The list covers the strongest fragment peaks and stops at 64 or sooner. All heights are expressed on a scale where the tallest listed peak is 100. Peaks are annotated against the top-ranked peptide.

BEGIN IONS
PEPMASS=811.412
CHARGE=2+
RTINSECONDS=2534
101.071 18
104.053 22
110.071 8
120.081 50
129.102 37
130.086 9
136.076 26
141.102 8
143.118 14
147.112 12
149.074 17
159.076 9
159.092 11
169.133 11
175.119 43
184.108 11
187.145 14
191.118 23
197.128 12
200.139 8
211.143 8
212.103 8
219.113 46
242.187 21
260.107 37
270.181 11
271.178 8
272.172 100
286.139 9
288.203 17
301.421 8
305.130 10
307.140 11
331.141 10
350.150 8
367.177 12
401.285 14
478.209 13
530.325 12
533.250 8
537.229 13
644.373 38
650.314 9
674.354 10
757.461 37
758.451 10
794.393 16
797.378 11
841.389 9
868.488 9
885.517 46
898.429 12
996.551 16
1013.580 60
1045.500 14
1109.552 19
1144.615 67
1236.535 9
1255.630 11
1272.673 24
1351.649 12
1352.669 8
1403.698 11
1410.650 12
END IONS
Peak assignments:
175.119  y(1) +R
288.203  y(2) +L
401.285  y(3) +I
530.325  y(4) +E
644.373  y(5) +N
757.461  y(6) +L
885.517  y(7) +Q
1013.580  y(8) +Q
1144.615  y(9) +M
1272.673  y(10) +Q
1403.698  y(11) +M
219.113  b(2) +FA
350.150  b(3) +M
478.209  b(4) +Q
271.178  y(2)-17
868.488  y(7)-17
996.551  y(8)-17
1255.630  y(10)-17
191.118  a(2)
260.107  int. MQ
331.141  int. AMQ
101.071  Imm-Q
104.053  Imm-M
120.081  Imm-F
Ranked matches:
1. FAMQMQQLNEILR [0.99]
Mods: none
Elemental formula: C70H116N20O20S2
Monoisotopic mass: 1620.8116 Da
Share of listed intensity explained: 53%
Bond coverage: 11 of 12
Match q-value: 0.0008
Observed mass: 1620.809 Da

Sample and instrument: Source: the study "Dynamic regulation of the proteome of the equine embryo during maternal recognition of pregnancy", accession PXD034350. The sample under study is from Equus caballus. Recorded for this sample: material: embryo (conceptus). The digestion used trypsin. Acquisition details: instrument Q Exactive HF, fragmentation HCD.